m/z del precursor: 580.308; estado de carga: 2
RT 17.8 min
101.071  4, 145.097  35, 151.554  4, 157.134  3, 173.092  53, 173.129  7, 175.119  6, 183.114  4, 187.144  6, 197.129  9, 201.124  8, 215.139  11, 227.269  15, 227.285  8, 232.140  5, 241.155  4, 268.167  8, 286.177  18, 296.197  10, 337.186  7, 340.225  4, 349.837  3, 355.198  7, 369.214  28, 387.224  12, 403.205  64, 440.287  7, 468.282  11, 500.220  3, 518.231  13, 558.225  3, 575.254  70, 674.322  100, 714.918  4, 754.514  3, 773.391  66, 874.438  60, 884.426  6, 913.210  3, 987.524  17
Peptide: TALTVVGDGNGR
Probability correct: 99%
Theoretical neutral mass: 1158.5993 Da | Share of listed intensity explained: 87% | Bond coverage: 9 of 11 | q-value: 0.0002 | Stretches of unproven order: T1-A2, G9-N10
Assignments:
145.097 → a2+
173.092 → b2+
173.129 → internal-TV-CO
175.119 → y1+
183.114 → internal-TV-H2O
187.144 → internal-LT-CO
197.129 → internal-LT-H2O
201.124 → internal-TV
215.139 → internal-LT
232.140 → y2+
268.167 → b3-H2O+
286.177 → b3+
369.214 → b4-H2O+
387.224 → b4+
403.205 → y4+
468.282 → b5-H2O+
500.220 → y5-H2O+
518.231 → y5+
558.225 → y6-NH3+
575.254 → y6+
674.322 → y7+
773.391 → y8+
874.438 → y9+
987.524 → y10+

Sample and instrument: Enzyme used for proteolysis: trypsin. Spectra were acquired by HCD fragmentation.